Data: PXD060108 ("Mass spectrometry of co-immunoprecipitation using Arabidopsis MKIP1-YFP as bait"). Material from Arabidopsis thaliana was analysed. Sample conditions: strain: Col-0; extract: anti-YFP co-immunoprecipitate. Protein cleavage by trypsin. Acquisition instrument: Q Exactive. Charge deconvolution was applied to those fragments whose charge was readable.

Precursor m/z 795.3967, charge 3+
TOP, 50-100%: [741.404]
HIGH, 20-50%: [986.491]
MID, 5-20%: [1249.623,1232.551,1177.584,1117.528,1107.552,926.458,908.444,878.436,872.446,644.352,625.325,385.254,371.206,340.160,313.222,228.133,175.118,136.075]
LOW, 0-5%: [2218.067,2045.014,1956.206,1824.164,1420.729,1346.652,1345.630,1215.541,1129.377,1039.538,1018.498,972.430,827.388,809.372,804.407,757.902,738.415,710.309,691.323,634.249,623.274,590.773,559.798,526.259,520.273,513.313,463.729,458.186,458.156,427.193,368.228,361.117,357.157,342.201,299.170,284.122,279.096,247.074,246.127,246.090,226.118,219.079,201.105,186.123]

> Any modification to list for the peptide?
Nope.

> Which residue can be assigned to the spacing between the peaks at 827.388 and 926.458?
The spacing of 99.070 matches valine (V), whose residue mass is 99.068.

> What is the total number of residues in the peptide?
Number of residues: 21.

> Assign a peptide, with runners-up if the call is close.
- ETAPQNSVVIIDMNMPMQPLR - secure

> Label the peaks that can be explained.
{"175.118": "y1", "219.079": "int DM-CO", "226.118": "int PQ", "246.090": "int MN", "247.074": "int DM", "284.122": "b3-H2O", "340.160": "int PQN", "342.201": "int IID", "357.157": "int PMQ", "361.117": "int DMN", "368.228": "y3-NH3", "371.206": "y6++", "385.254": "y3", "427.193": "int PQNS", "513.313": "y4", "526.259": "int PQNSV", "623.274": "b6-H2O", "625.325": "int PQNSVV", "644.352": "y5", "710.309": "b7-H2O", "741.404": "y6", "809.372": "b8-H2O", "827.388": "b8", "872.446": "y7", "908.444": "b9-H2O", "926.458": "b9", "986.491": "y8", "1039.538": "b10", "1117.528": "y9", "1232.551": "y10", "1345.630": "y11"}

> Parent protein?
Clathrin heavy chain 1 (CHC1, Q0WNJ6), residues 43 to 63 (not unique: other genes encoding it, 2).

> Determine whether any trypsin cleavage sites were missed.
No missed cleavages.

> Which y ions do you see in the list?
y1, y3, y4, y5, y6, y7, y8, y9, y10 and y11.